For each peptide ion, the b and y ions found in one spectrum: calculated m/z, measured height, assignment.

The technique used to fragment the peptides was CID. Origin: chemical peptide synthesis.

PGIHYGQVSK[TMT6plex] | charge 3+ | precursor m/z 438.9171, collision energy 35
<peaks>
232.1575/87 "y2++"
281.6917/43 "y3++"
284.6476/14 "b5++"
313.1583/29 "b6++"
345.7210/29 "y4++"
374.2318/29 "y5++"
376.2757/348 "y1"
377.1876/666 "b7++"
405.2245/159 "b4"
426.7218/521 "b8++"
455.7634/58 "y6++"
463.3078/999 "y2"
470.2378/130 "b9++"
524.2928/43 "y7++"
562.3762/246 "y3"
568.2878/58 "b5"
580.8349/29 "y8++"
609.3456/101 "y9++"
625.3093/43 "b6"
753.3679/232 "b7"
852.4363/29 "b8"
</peaks>

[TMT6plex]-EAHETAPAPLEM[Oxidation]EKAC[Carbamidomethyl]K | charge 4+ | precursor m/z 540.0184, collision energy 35
<peaks>
169.4300/10 "y4+++"
284.1581/140 "b3++"
304.4702/10 "y7+++"
307.1435/20 "y2"
348.6794/240 "b4++"
359.2128/80 "b1"
374.5158/10 "y9+++"
378.1806/40 "y3"
391.6804/60 "y6++"
398.1949/50 "y10+++"
399.2032/240 "b5++"
430.2499/190 "b2"
434.7217/360 "b6++"
454.2248/60 "y12+++"
456.2017/40 "y7++"
483.2481/60 "b7++"
487.9074/40 "y13+++"
506.2755/50 "y4"
512.7437/100 "y8++"
518.7667/290 "b8++"
530.9216/330 "y14+++"
561.2701/410 "y9++"
567.3088/130 "b3"
576.6079/100 "y15+++"
593.9644/50 "b14+++"
596.7887/50 "y10++"
600.2869/100 "y16+++"
617.6434/50 "b15+++"
623.8351/60 "b10++"
635.3181/50 "y5"
645.3151/999 "y11++"
670.9869/50 "b16+++"
680.8336/200 "y12++"
688.3564/110 "b11++"
696.3514/60 "b4"
731.3574/250 "y13++"
761.8741/30 "b12++"
782.3535/50 "y6"
795.8787/90 "y14++"
797.3991/30 "b5"
826.3954/20 "b13++"
868.4362/70 "b6"
911.3961/30 "y7"
1121.5330/30 "y9"
</peaks>

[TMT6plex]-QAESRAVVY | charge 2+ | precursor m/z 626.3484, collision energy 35
<peaks>
182.0812/20 "y1"
281.1496/60 "y2"
358.2288/180 "b1"
380.2180/10 "y3"
401.2245/260 "b5++"
412.2191/10 "y7++"
429.2659/140 "b2"
436.7430/200 "b6++"
447.7376/10 "y8++"
451.2551/20 "y4"
486.2772/639 "b7++"
535.8114/999 "b8++"
558.3085/649 "b3"
607.3562/40 "y5"
645.3405/40 "b4"
694.3882/649 "y6"
801.4417/10 "b5"
823.4308/90 "y7"
872.4788/20 "b6"
894.4680/310 "y8"
971.5472/100 "b7"
1070.6156/30 "b8"
</peaks>

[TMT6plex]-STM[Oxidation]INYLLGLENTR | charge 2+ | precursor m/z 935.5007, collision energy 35
<peaks>
317.2022/110 "b1"
390.2096/360 "y3"
401.7245/20 "y7++"
418.2499/170 "b2"
458.2665/60 "y8++"
519.2521/210 "y4"
565.2853/160 "b3"
632.3362/100 "y5"
653.3617/10 "y11++"
678.3694/140 "b4"
689.3577/749 "y6"
726.8794/10 "y12++"
777.4033/20 "y13++"
792.4123/200 "b5"
802.4418/999 "y7"
915.5258/370 "y8"
955.4756/220 "b6"
1068.5597/340 "b7"
1078.5891/260 "y9"
1181.6438/460 "b8"
1192.6321/480 "y10"
1238.6653/120 "b9"
1305.7162/250 "y11"
1351.7493/160 "b10"
1452.7516/90 "y12"
1480.7919/200 "b11"
1553.7992/120 "y13"
1594.8348/50 "b12"
1695.8824/110 "b13"
</peaks>

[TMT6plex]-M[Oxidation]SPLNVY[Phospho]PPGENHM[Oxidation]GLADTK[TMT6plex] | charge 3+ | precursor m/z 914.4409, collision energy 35
<peaks>
376.2757/50 "y1"
377.2056/40 "b1"
464.2376/40 "b2"
477.3234/340 "y2"
559.2973/60 "y8++"
561.2904/20 "b3"
592.3503/100 "y3"
616.3188/100 "y9++"
663.3875/170 "y4"
674.3745/60 "b4"
680.8400/20 "y10++"
709.3508/50 "y11++"
757.8772/30 "y12++"
776.4716/50 "y5"
788.4174/100 "b5"
806.4036/999 "y13++"
833.4930/240 "y6"
881.3971/689 "b13++"
887.4858/549 "b6"
927.9184/70 "y14++"
954.9148/100 "b14++"
977.4526/40 "y15++"
980.5284/90 "y7"
983.4255/40 "b15++"
1034.4740/50 "y16++"
1039.9675/110 "b16++"
1075.4861/70 "b17++"
1091.0161/30 "y17++"
1117.5873/30 "y8"
1130.5155/529 "b7"
1132.9996/210 "b18++"
1139.5425/50 "y18++"
1183.0585/10 "y19++"
1183.5234/40 "b19++"
1227.5682/20 "b8"
1231.6302/30 "y9"
1381.6425/20 "b10"
1510.6851/50 "b11"
1514.7471/30 "y12"
1611.7998/30 "y13"
1624.7280/30 "b12"
</peaks>

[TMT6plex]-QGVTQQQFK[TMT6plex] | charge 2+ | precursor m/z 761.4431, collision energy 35
<peaks>
358.2288/260 "b1"
376.2757/579 "y1"
390.2343/10 "y4++"
415.2502/280 "b2"
514.3187/320 "b3"
523.3442/330 "y2"
554.3217/30 "y7++"
582.8323/30 "y8++"
615.3663/190 "b4"
651.4027/240 "y3"
743.4249/999 "b5"
779.4613/150 "y4"
871.4835/200 "b6"
907.5199/220 "y5"
999.5421/150 "b7"
1008.5676/659 "y6"
1107.6360/110 "y7"
1146.6105/370 "b8"
1164.6575/649 "y8"
</peaks>

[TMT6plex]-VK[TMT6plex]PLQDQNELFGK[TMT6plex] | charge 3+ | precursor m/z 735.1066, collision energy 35
<peaks>
329.2386/60 "b1"
343.7519/70 "b2++"
376.2757/50 "y1"
433.2972/360 "y2"
448.8203/40 "b4++"
512.8496/140 "b5++"
570.3631/999 "b6++"
580.3656/569 "y3"
590.3140/10 "y8++"
634.3923/180 "b7++"
686.4965/110 "b2"
691.4138/370 "b8++"
693.4497/320 "y4"
755.9351/569 "b9++"
759.4117/20 "y11++"
812.4772/460 "b10++"
822.4922/100 "y5"
886.0114/180 "b11++"
896.6334/20 "b4"
936.5352/80 "y6"
938.0406/100 "y12++"
1024.6919/240 "b5"
1064.5938/180 "y7"
1139.7189/40 "b6"
1179.6207/50 "y8"
1267.7775/20 "b7"
1517.8162/30 "y11"
</peaks>

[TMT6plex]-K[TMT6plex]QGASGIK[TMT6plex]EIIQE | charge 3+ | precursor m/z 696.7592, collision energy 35
<peaks>
276.1190/59 "y2"
358.2470/59 "b2++"
386.7577/59 "b3++"
422.2763/118 "b4++"
465.7923/147 "b5++"
494.3030/147 "b6++"
550.8450/88 "b7++"
551.3395/59 "y7++"
587.4281/59 "b1"
623.3662/59 "y9++"
715.4867/88 "b2"
729.4740/235 "b8++"
772.5081/118 "b3"
793.9953/529 "b9++"
843.5453/59 "b4"
850.5373/793 "b10++"
907.0793/999 "b11++"
930.5773/147 "b5"
971.1086/59 "b12++"
988.5876/88 "y6"
1100.6829/29 "b7"
1101.6716/29 "y7"
1158.6931/29 "y8"
1245.7252/59 "y9"
</peaks>

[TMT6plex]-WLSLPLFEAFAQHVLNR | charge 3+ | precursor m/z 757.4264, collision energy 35
<peaks>
289.1619/60 "y2"
319.6903/50 "y5++"
383.7196/10 "y6++"
402.2459/220 "y3"
416.2495/50 "b1"
419.2381/90 "y7++"
492.7723/100 "y8++"
501.3144/250 "y4"
528.2909/130 "y9++"
529.3336/130 "b2"
592.8122/50 "y10++"
616.3656/120 "b3"
638.3733/529 "y5"
666.3464/140 "y11++"
729.4497/999 "b4"
766.4318/230 "y6"
771.4148/70 "y13++"
826.5024/20 "b5"
827.9568/50 "y14++"
837.4689/539 "y7"
871.4728/90 "y15++"
885.4825/300 "b13++"
928.0149/60 "y16++"
935.0167/340 "b14++"
939.5865/589 "b6"
984.5374/420 "y8"
991.5587/240 "b15++"
1048.5802/180 "b16++"
1055.5745/290 "y9"
1086.6549/90 "b7"
1184.6171/120 "y10"
1215.6975/110 "b8"
1286.7346/90 "b9"
1331.6855/60 "y11"
1433.8031/40 "b10"
1504.8402/30 "b11"
1541.8223/10 "y13"
1632.8987/40 "b12"
</peaks>

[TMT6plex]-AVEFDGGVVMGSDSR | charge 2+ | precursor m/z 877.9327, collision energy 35
<peaks>
262.1510/150 "y2"
301.2073/80 "b1"
400.2757/110 "b2"
521.2314/40 "y5"
529.3184/190 "b3"
652.2719/60 "y6"
676.3867/70 "b4"
751.3403/70 "y7"
791.4137/939 "b5"
848.4351/40 "b6"
850.4088/30 "y8"
905.4566/100 "b7"
907.4302/30 "y9"
964.4517/999 "y10"
1004.5250/180 "b8"
1079.4786/110 "y11"
1103.5934/200 "b9"
1226.5470/170 "y12"
1234.6339/110 "b10"
1291.6554/20 "b11"
1355.5896/90 "y13"
1378.6874/20 "b12"
1454.6580/110 "y14"
1493.7144/380 "b13"
1580.7463/30 "b14"
</peaks>